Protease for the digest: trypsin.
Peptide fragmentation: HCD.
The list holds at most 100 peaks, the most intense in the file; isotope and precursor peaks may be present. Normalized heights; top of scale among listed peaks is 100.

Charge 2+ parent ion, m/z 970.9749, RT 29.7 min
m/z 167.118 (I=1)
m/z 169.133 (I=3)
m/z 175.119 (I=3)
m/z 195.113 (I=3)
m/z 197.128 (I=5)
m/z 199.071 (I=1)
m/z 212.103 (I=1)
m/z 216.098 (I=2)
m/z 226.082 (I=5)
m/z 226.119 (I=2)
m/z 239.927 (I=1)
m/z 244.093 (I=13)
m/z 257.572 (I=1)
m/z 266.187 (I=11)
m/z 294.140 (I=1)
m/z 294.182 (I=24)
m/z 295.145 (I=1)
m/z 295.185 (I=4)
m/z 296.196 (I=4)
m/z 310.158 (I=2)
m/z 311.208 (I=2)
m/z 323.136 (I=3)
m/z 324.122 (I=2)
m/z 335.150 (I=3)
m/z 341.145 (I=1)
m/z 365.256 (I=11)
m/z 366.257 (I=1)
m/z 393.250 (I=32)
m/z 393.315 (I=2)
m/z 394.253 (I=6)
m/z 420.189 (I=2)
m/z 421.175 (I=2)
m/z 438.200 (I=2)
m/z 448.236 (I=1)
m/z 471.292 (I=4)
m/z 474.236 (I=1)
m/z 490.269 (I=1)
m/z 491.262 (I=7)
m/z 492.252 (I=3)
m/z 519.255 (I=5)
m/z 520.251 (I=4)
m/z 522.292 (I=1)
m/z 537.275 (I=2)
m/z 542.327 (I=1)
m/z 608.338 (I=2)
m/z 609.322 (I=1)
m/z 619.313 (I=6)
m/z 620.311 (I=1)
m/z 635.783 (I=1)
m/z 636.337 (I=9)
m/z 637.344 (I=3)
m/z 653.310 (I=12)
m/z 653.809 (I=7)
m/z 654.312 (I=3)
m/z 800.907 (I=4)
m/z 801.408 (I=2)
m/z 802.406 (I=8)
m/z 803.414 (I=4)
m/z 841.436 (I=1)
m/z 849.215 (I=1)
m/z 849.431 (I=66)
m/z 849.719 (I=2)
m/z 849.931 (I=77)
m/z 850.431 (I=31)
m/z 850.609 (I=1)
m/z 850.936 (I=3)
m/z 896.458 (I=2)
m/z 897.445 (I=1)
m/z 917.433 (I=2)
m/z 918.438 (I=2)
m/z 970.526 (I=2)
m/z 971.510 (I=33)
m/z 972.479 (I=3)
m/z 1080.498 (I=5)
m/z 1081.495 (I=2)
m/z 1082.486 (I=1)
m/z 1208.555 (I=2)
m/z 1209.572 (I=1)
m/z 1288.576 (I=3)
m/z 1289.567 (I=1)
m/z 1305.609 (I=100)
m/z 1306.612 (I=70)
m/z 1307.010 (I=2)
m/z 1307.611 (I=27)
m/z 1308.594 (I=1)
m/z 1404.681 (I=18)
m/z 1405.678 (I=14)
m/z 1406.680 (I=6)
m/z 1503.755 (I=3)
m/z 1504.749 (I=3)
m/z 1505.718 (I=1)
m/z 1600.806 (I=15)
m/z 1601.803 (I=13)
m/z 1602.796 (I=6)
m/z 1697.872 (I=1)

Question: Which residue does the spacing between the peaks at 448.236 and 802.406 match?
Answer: Subtraction gives 354.170, which matches the residue mass of lysine (K) with biotinylation (354.173).

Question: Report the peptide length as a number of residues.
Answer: Number of residues: 14.

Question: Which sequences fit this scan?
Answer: ENPPVVPQYDK[Biotin]IC[Carbamidomethyl]R
Estimated probability: 90%

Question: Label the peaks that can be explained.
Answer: 1305.609 y8 | 849.931 y12^2+i | 1306.612 y8+i | 849.431 y12^2 | 393.250 int. PPVV | 850.431 y12^2+2i | 1307.611 y8+2i | 294.182 int. PPV | 1404.681 y9 | 1600.806 y11 | 1405.678 y9+i | 244.093 b2 | 1601.803 y11+i | 653.310 y8^2 | 636.337 b6 | 802.406 y4 | 653.809 y8^2+i | 619.313 b6-NH3 | 1406.680 y9+2i | 1602.796 y11+2i | 394.253 int. PPVV+i | 1080.498 y6 | 519.255 b5-H2O | 226.082 b2-H2O | 197.128 int. PV | 803.414 y4+i | 296.196 int. PVV | 800.907 y11^2 | 295.185 int. PPV+i | 323.136 b3-H2O | 637.344 b6+i | 175.119 y1 | 335.150 y2 | 1503.755 y10 | 850.936 y12^2+3i | 654.312 y8^2+2i | 195.113 int. PP | 1288.576 y8-NH3 | 1504.749 y10+i | 169.133 int. PV-CO | 1081.495 y6+i | 420.189 b4-H2O | 226.119 int. PQ | 917.433 y5 | 801.408 y11^2+i | 918.438 y5+i | 1208.555 y7 | 438.200 b4 | 216.098 a2 | 608.338 a6 | 421.175 b4-NH3 | 537.275 b5 | 324.122 b3-NH3 | 167.118 int. PP-CO | 448.236 y3 | 341.145 b3 | 1697.872 y12 | 620.311 b6-NH3+i | 897.445 y13-H2O^2 | 212.103 int. NP

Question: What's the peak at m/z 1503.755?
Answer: At m/z 1503.755 the ion is y10, which denotes the last 10 residues (VVPQYDKICR), charge 1+.

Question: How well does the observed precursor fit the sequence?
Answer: Theoretical m/z 970.9715; mass error +3.5 ppm.